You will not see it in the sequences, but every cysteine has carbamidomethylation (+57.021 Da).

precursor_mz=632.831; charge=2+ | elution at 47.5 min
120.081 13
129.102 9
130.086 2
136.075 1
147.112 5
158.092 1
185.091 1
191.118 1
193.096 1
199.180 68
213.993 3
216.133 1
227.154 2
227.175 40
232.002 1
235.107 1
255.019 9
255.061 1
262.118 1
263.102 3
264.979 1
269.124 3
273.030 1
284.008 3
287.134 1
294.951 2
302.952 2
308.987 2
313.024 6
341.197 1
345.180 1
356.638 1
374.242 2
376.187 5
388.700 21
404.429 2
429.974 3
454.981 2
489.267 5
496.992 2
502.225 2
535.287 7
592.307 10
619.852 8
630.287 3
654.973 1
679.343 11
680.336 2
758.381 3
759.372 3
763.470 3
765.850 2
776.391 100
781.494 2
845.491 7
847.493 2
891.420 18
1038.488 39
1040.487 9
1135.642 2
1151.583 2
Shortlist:
1) LLFN[+0.9840]PSGPYQK (prob. 99%)
Elemental formula: C60H89N13O17; Calculated mass: 1263.6499 Da; Intensity explained: 80%; Bonds covered: 7 of 10; Protein's organism: Homo sapiens; Measured neutral mass: 1263.647 Da
Matched peaks: [(120.081, "F immonium"), (129.102, "y(1)-H2O"), (130.086, "y(1)-NH3"), (136.075, "Y immonium"), (147.112, "y(1)"), (185.091, "internal PS"), (199.180, "a(2)"), (227.175, "b(2)"), (235.107, "internal FN[+0.9840]-CO"), (263.102, "internal FN[+0.9840]"), (374.242, "b(3)"), (376.187, "internal LFN[+0.9840]"), (388.700, "y(7)++"), (489.267, "b(4)"), (502.225, "internal PSGPY"), (535.287, "y(4)"), (592.307, "y(5)"), (630.287, "internal PSGPYQ"), (679.343, "y(6)"), (758.381, "y(7)-H2O"), (759.372, "y(7)-NH3"), (776.391, "y(7)"), (891.420, "y(8)"), (1038.488, "y(9)")]

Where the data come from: The sample derives from Homo sapiens. Cleaved with trypsin. The experiment used HCD for fragmentation.